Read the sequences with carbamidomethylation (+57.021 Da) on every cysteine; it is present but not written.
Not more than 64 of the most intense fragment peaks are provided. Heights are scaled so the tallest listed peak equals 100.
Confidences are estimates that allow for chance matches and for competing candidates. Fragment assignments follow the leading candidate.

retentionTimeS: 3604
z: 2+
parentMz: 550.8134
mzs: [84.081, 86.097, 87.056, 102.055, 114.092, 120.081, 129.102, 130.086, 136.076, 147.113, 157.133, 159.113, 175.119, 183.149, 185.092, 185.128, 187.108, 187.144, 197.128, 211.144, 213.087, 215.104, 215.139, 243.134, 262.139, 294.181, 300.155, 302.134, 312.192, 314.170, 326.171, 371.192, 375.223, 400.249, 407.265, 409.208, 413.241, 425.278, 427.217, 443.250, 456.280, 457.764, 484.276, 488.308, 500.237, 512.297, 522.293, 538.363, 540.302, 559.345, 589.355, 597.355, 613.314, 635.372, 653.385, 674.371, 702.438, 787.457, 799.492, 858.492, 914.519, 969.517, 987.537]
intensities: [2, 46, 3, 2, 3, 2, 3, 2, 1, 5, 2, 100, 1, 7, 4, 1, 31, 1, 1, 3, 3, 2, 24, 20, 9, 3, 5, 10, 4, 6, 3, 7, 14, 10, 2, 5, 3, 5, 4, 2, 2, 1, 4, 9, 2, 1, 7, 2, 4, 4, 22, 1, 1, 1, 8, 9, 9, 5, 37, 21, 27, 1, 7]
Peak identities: y1 at 147.113; y2 at 262.139; y3 at 375.223; y4 at 488.308; y5 at 559.345; y6 at 674.371; y7 at 787.457; y8 at 858.492; y9 at 987.537; b2 at 243.134; b3 at 314.170; b6 at 613.314; y1-H2O at 129.102; y1-NH3 at 130.086; y9-H2O at 969.517; a2 at 215.139; internal AID at 300.155; internal AIDA at 371.192; internal IDAI at 413.241; K-NH3 immonium at 84.081; L/I immonium at 86.097; E immonium at 102.055
Proposed peptide: IEAIDAILDK (prob. 99%)
Molecular formula: C49H85N11O17
Share of listed intensity explained: 38%
Backbone bonds with an ion: 9 of 9
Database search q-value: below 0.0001
Protein: Elongation factor 1 alpha-like protein (SMACR_06156, A0A8S8ZEB7)
Organism: Sordaria macrospora
Order taken from the database: none

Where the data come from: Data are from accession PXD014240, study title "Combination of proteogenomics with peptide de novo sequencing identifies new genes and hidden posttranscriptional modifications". The sample under study is from Sordaria macrospora. Cleavage enzyme: trypsin.